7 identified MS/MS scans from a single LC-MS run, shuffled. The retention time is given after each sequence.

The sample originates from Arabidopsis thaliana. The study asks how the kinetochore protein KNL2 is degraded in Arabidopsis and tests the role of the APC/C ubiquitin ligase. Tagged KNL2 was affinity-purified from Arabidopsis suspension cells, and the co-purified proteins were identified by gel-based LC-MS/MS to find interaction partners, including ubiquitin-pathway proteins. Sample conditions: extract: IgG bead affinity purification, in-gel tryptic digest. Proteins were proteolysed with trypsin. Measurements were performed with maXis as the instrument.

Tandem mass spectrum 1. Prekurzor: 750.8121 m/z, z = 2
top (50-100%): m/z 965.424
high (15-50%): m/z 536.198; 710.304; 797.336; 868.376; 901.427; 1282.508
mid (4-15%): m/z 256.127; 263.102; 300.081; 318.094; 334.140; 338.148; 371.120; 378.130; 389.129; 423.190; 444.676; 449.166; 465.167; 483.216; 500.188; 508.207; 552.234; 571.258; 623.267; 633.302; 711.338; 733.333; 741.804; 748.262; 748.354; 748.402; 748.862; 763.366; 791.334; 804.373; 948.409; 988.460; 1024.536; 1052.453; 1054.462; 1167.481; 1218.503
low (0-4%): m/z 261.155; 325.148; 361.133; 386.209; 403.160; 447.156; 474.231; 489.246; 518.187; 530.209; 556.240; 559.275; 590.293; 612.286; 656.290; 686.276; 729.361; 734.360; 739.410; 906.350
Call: AFDDSPASSAEM[+15.9949]EK - 99%
Fragment assignments: [(256.127, "internal-SPA"), (263.102, "internal-FD"), (300.081, "internal-DDS-H2O"), (318.094, "internal-DDS"), (334.140, "b3"), (378.130, "internal-FDD"), (423.190, "y3"), (449.166, "b4"), (483.216, "y9^2"), (508.207, "a5"), (518.187, "b5-H2O"), (536.198, "b5"), (552.234, "y4"), (559.275, "y5-CH4SO"), (623.267, "y5"), (686.276, "b7-H2O"), (710.304, "y6"), (733.333, "y7-CH4SO"), (741.804, "p-H2O^2"), (797.336, "y7"), (804.373, "y8-CH4SO"), (868.376, "y8"), (901.427, "y9-CH4SO"), (965.424, "y9"), (988.460, "y10-CH4SO"), (1052.453, "y10"), (1167.481, "y11"), (1218.503, "y12-CH4SO"), (1282.508, "y12")]
Retention time: 26.5 min

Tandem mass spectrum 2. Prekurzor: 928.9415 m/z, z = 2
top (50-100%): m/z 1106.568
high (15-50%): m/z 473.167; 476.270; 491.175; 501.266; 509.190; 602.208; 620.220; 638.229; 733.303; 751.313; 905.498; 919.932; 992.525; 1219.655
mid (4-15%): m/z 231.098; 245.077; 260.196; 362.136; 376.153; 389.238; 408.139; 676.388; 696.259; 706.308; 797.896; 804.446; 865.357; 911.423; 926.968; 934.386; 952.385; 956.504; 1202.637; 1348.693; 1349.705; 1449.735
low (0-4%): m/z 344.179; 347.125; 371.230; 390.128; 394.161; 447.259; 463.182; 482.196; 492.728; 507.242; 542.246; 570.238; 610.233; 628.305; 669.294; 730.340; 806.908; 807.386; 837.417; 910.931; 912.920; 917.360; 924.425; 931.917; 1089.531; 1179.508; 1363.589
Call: EDYTEINSTQTVSELK - 99%
Fragment assignments: [(231.098, "internal-TE"), (245.077, "b2"), (260.196, "y2"), (344.179, "internal-TEI"), (371.230, "y3-H2O"), (376.153, "internal-YTE-H2O"), (389.238, "y3"), (390.128, "b3-H2O"), (394.161, "internal-YTE"), (408.139, "b3"), (476.270, "y4"), (491.175, "b4-H2O"), (507.242, "internal-YTEI"), (509.190, "b4"), (610.233, "a5"), (620.220, "b5-H2O"), (638.229, "b5"), (676.388, "y6"), (733.303, "b6-H2O"), (751.313, "b6"), (797.896, "y14-H2O^2"), (804.446, "y7"), (806.908, "y14^2"), (865.357, "b7"), (905.498, "y8"), (919.932, "p-H2O^2"), (934.386, "b8-H2O"), (952.385, "b8"), (992.525, "y9"), (1089.531, "y10-NH3"), (1106.568, "y10"), (1219.655, "y11"), (1348.693, "y12"), (1349.705, "y12+i"), (1363.589, "b12-H2O"), (1449.735, "y13")]
Retention time: 42.1 min

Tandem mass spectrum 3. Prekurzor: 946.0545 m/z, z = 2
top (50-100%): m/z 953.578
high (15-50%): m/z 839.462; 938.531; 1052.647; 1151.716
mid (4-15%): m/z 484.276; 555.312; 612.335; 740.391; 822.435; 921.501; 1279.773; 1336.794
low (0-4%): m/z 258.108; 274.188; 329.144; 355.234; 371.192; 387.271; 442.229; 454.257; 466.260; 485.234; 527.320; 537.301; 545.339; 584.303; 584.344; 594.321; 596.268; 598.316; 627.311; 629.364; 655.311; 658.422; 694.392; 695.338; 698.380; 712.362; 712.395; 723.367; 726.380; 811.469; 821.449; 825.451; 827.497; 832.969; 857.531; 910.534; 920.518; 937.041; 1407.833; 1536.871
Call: ILQEAGQVVPPTLSALVR - 99%
Fragment assignments: [(258.108, "internal-QE"), (274.188, "y2"), (329.144, "internal-QEA"), (355.234, "b3"), (371.192, "internal-LQE"), (387.271, "y3"), (442.229, "internal-LQEA"), (484.276, "b4"), (527.320, "a5"), (537.301, "b5-H2O"), (545.339, "y5"), (555.312, "b5"), (584.344, "a6"), (594.321, "b6-H2O"), (612.335, "b6"), (658.422, "y6"), (712.395, "a7"), (723.367, "b7-NH3"), (740.391, "b7"), (811.469, "a8"), (821.449, "b8-H2O"), (822.435, "b8-NH3"), (832.969, "y16^2"), (839.462, "b8"), (910.534, "a9"), (920.518, "b9-H2O"), (921.501, "b9-NH3"), (937.041, "p-H2O^2"), (938.531, "b9"), (953.578, "y9"), (1052.647, "y10"), (1151.716, "y11"), (1279.773, "y12"), (1336.794, "y13"), (1407.833, "y14"), (1536.871, "y15")]
Retention time: 58.9 min

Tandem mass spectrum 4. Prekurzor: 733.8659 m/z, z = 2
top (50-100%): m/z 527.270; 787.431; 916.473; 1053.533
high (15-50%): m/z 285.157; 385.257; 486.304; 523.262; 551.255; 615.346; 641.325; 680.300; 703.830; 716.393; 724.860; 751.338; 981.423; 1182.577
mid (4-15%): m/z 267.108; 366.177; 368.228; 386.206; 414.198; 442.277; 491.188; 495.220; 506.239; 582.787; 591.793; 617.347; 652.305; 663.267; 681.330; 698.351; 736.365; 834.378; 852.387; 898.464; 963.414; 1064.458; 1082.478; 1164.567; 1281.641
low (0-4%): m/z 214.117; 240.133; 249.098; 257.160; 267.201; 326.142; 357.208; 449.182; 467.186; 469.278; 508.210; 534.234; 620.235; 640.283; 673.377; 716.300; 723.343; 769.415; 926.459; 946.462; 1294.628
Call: ANVEHEATETPLR - 99%
Fragment assignments: [(214.117, "internal-NV"), (249.098, "internal-EH-H2O"), (257.160, "a3"), (267.108, "internal-EH"), (285.157, "b3"), (366.177, "internal-VEH"), (368.228, "y3-NH3"), (385.257, "y3"), (386.206, "a4"), (414.198, "b4"), (467.186, "internal-EHEA"), (469.278, "y4-NH3"), (486.304, "y4"), (495.220, "internal-VEHE"), (523.262, "a5"), (527.270, "y9^2"), (534.234, "b5-NH3"), (551.255, "b5"), (582.787, "y10-H2O^2"), (591.793, "y10^2"), (615.346, "y5"), (641.325, "y11^2"), (652.305, "a6"), (663.267, "b6-NH3"), (680.300, "b6"), (698.351, "y12^2"), (716.393, "y6"), (723.343, "a7"), (724.860, "p-H2O^2"), (751.338, "b7"), (769.415, "y7-H2O"), (787.431, "y7"), (834.378, "b8-H2O"), (852.387, "b8"), (898.464, "y8-H2O"), (916.473, "y8"), (963.414, "b9-H2O"), (981.423, "b9"), (1053.533, "y9"), (1064.458, "b10-H2O"), (1082.478, "b10"), (1164.567, "y10-H2O"), (1182.577, "y10"), (1281.641, "y11")]
Retention time: 21.7 min

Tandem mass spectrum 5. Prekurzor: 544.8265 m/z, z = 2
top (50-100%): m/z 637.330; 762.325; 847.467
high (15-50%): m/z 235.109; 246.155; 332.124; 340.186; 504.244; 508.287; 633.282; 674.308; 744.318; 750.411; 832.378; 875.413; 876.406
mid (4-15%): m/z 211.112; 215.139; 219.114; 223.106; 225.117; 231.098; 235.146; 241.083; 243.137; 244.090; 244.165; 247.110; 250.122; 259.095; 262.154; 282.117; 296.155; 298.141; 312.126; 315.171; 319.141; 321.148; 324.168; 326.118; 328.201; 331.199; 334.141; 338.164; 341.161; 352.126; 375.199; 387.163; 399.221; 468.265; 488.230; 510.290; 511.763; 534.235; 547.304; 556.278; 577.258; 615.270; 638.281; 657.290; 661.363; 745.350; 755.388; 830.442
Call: LKPLEVAYR - 99%
Fragment assignments: [(340.186, "internal-PLE"), (508.287, "y4"), (510.290, "internal-PLEVA"), (637.330, "y5"), (750.411, "y6"), (830.442, "y7-NH3"), (847.467, "y7")]
Retention time: 28.6 min

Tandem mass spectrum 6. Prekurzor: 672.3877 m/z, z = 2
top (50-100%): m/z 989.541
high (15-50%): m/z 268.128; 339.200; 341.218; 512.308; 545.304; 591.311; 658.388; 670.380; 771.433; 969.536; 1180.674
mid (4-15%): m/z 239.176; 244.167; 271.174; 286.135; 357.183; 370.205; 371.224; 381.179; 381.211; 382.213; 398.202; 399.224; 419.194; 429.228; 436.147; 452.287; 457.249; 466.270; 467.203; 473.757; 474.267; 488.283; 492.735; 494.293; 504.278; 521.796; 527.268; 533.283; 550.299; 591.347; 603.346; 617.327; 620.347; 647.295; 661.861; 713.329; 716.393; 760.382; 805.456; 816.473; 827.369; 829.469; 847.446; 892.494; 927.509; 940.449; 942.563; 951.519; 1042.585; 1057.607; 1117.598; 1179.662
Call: IIQPSFLAAVER - 99%
Fragment assignments: [(339.200, "internal-IQP"), (452.287, "b4"), (474.267, "y4"), (545.304, "y5"), (550.299, "y10-H2O^2"), (658.388, "y6"), (805.456, "y7"), (892.494, "y8"), (989.541, "y9"), (1117.598, "y10")]
Retention time: 52.1 min

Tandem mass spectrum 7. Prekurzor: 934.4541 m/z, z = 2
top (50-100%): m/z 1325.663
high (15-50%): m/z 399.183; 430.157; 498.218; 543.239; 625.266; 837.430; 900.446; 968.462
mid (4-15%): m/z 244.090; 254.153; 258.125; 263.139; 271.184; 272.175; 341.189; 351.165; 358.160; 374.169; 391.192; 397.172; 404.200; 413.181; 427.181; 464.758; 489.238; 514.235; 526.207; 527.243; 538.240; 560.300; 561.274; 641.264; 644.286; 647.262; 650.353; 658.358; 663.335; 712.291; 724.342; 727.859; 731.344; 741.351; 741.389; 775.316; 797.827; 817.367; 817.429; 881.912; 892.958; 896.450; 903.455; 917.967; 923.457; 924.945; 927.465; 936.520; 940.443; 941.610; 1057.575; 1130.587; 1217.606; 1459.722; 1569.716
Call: ANLDEPFLMLVSMMEK - 99%
Fragment assignments: [(358.160, "internal-LDE"), (374.169, "internal-EPF"), (397.172, "b4-NH3"), (526.207, "b5-NH3"), (538.240, "y4"), (543.239, "b5"), (625.266, "y5"), (663.335, "y11^2"), (724.342, "y6"), (727.859, "y12^2"), (837.430, "y7"), (900.446, "b8"), (968.462, "y8"), (1325.663, "y11"), (1569.716, "y13")]
Retention time: 83.8 min